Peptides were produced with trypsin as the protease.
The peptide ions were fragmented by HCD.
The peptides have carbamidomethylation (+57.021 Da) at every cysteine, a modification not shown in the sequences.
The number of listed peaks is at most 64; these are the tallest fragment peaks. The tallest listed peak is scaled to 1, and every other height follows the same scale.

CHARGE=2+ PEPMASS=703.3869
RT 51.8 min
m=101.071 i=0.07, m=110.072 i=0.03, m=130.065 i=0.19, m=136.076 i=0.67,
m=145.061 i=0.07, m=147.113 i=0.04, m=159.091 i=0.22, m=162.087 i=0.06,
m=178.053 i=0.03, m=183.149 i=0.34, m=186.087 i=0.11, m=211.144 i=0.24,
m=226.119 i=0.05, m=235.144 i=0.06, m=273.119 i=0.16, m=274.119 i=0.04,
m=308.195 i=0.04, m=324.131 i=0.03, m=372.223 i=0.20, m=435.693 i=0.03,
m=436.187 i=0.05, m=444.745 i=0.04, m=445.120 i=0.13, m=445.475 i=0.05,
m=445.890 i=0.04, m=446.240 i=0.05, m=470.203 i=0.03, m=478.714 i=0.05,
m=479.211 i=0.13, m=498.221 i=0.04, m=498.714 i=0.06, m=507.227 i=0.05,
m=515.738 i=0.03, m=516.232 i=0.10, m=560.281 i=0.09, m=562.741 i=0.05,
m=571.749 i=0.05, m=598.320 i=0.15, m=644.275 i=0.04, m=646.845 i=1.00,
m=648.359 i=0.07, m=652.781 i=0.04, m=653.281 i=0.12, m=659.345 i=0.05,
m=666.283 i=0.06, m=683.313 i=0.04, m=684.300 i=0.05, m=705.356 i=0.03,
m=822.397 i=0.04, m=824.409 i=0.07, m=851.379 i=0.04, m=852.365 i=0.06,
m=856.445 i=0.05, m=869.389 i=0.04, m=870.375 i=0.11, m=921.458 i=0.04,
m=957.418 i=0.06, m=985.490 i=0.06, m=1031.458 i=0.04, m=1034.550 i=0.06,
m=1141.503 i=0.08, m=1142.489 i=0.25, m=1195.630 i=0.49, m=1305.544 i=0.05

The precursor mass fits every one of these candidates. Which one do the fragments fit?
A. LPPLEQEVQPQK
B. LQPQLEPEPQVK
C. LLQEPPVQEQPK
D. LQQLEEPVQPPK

Choice A, LPPLEQEVQPQK.

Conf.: secure, 99%
Peak identities: 101.071 Q immonium; 147.113 y1; 183.149 a2; 211.144 b2; 308.195 b3; 372.223 y3; 598.320 y10^2; 646.845 y11^2; 856.445 y7; 985.490 y8; 1034.550 b9; 1195.630 y10